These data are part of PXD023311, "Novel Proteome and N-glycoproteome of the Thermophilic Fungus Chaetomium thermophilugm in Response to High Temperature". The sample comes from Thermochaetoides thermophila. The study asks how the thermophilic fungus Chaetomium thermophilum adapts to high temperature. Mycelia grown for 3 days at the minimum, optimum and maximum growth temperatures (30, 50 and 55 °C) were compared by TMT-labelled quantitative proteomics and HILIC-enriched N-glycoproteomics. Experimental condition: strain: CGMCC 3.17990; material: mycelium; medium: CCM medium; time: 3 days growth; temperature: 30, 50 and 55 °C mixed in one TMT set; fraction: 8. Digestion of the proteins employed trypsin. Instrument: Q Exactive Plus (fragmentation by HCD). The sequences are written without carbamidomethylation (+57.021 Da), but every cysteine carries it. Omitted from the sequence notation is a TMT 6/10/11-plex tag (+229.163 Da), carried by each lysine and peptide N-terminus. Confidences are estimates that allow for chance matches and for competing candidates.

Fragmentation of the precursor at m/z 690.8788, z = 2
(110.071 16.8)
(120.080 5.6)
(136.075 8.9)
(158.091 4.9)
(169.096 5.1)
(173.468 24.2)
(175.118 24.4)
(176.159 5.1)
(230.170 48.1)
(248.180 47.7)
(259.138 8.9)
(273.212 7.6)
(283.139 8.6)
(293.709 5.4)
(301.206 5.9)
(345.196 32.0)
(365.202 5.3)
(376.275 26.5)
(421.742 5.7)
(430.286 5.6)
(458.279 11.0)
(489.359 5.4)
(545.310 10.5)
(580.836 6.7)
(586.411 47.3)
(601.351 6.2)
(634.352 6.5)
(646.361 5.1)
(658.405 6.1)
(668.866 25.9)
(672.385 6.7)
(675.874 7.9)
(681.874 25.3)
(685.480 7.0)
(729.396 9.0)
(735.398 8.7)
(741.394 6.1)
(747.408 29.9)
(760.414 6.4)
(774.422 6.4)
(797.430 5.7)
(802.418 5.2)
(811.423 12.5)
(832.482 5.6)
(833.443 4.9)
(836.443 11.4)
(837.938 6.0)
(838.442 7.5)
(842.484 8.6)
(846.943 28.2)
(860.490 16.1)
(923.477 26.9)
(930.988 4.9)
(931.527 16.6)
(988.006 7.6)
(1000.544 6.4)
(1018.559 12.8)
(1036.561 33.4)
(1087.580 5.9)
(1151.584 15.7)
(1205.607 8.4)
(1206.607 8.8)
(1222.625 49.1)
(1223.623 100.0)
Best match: DLSTTIASSTR - 0.99
Precursor mass error: -2.1 ppm; Matched intensity: 39%; Bonds covered: 9 of 10; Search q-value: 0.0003; Protein's organism: Chaetomium thermophilum; Neutral mass: 1379.743 Da; Residues whose order the peaks leave open: S9-T10
Identified fragments:
m/z 175.118: y1 +R
m/z 634.352: y6
m/z 735.398: y7 +T
m/z 836.443: y8 +T
m/z 923.477: y9 +S
m/z 1036.561: y10 +L
m/z 345.196: b1 +D
m/z 458.279: b2 +L
m/z 545.310: b3 +S
m/z 646.361: b4 +T
m/z 747.408: b5 +T
m/z 860.490: b6 +I
m/z 931.527: b7 +A
m/z 1018.559: b8 +S
m/z 158.091: y1-NH3
m/z 259.138: y2-NH3
m/z 729.396: b5-H2O
m/z 842.484: b6-H2O
m/z 1000.544: b8-H2O
m/z 1087.580: b9-H2O
m/z 430.286: a2
m/z 681.874: precursor-H2O 2+
m/z 230.170: tag ion